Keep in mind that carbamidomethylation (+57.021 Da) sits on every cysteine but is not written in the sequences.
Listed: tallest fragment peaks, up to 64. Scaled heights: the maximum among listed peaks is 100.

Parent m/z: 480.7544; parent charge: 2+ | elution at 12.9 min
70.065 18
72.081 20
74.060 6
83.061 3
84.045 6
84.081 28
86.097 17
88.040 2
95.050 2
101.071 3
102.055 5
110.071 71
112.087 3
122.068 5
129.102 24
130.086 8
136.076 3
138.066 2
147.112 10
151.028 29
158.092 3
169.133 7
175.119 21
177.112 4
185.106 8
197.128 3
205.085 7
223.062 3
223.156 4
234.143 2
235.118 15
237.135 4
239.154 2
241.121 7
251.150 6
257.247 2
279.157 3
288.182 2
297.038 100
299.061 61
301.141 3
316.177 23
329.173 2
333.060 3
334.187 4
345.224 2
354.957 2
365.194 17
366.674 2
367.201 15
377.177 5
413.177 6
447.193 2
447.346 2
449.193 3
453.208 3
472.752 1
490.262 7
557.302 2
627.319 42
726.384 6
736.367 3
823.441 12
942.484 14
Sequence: HPVHISDR
Confidence: 99%
Could also be: -
Mods: none | Theoretical neutral mass: 959.4937 Da | Error: +0.6 ppm | Explained intensity: 38% | Bond coverage: 6 of 7 | Organism: Schistosoma mansoni | Precursor neutral mass: 959.494 Da | Residues whose order the peaks leave open: S6-D7
Ions assigned: {"y1": 175.119, "y3": 377.177, "y4": 490.262, "y5": 627.319, "y6": 726.384, "y7": 823.441, "b2": 235.118, "b3": 334.187, "y1-NH3": 158.092, "b3-H2O": 316.177, "HISD internal": 453.208, "imm(P)": 70.065, "imm(V)": 72.081, "imm(L/I)": 86.097, "imm(D)": 88.040, "imm(H)": 110.071, "imm(R-NH3)": 112.087}

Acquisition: Taxon: Schistosoma mansoni. Conditions of this sample: material: male posterior third (back end); time: adult, 45 days after mouse infection; sex: male. Enzyme used for proteolysis: trypsin.